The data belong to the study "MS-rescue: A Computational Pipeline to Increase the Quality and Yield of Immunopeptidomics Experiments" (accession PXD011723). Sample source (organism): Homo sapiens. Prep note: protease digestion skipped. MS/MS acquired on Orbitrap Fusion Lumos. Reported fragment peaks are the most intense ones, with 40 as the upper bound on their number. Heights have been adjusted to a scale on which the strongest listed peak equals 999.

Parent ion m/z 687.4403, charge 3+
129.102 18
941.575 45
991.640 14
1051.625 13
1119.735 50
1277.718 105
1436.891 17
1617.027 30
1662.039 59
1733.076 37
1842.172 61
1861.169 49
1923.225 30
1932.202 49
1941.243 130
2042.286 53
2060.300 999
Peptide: KAKAPKPKAAKPKSGKPKVT, high, 99%
Chemical formula: C94H170N28O23; Precursor mass error: -0.1 ppm; Cleavages seen: 10 of 19; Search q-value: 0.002; Protein match: Histone H1.3 (H1-3, P16402); Protein positions: 192-211; Precursor neutral mass: 2059.299 Da
Matched peaks:
y9 941.575
b10 991.640
b11 1119.735
y14 1436.891
b16 1617.027
y16 1662.039
y17 1733.076
b18 1842.172
y18 1861.169
b19-H2O 1923.225
y19 1932.202
b19 1941.243
p 2060.300